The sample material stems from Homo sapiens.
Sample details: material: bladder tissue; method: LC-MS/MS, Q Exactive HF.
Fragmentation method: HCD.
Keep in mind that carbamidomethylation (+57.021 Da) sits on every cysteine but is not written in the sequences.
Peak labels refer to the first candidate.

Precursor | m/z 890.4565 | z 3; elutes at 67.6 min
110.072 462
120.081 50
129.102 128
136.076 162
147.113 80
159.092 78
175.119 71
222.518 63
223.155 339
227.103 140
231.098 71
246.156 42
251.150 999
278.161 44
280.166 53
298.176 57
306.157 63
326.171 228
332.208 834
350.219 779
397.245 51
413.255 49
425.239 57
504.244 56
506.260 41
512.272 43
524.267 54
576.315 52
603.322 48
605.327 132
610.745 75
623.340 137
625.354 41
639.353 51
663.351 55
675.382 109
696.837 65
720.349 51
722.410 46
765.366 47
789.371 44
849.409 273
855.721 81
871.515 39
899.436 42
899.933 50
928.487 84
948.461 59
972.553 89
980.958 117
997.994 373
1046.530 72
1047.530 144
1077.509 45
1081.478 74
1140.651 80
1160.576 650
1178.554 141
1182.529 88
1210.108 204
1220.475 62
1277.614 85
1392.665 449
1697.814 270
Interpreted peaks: 175.119 y1+ | 789.371 y7+ | 1081.478 y9+ | 1182.529 y10+ | 1392.665 y12+ | 696.837 y12++ | 765.366 y13++ | 1697.814 y15+ | 849.409 y15++ | 997.994 y18++ | 1047.530 y19++ | 1160.576 y21++ | 1210.108 y22++ | 251.150 b2+ | 350.219 b3+ | 576.315 b5+ | 675.382 b6+ | 972.553 b9+ | 1140.651 b11+ | 639.353 b12++ | 332.208 b3-H2O+ | 223.155 a2+ | 227.103 int PE | 280.166 int VPT-H2O | 298.176 int VPT | 306.157 int PAH | 326.171 int VPE | 397.245 int VPTV | 425.239 int VPEV | 603.322 int PTVPAH | 623.340 int PEVPTV | 110.072 imm. H | 136.076 imm. Y
Proposed peptide: HLVPEVPTVPAHPLTYEEEEVAGR
ID confidence: 90%
Lower-ranked matches: none close
Protein match: Zinc finger and BTB domain-containing protein 7B (ZBTB7B, O15156)
Protein's organism: Homo sapiens
Precursor neutral mass: 2668.348 Da
Residues the ladder does not order: H1-L2, P4-E5, P7-V9, P10-A11, P13-L14, Y16-E17, E18-G23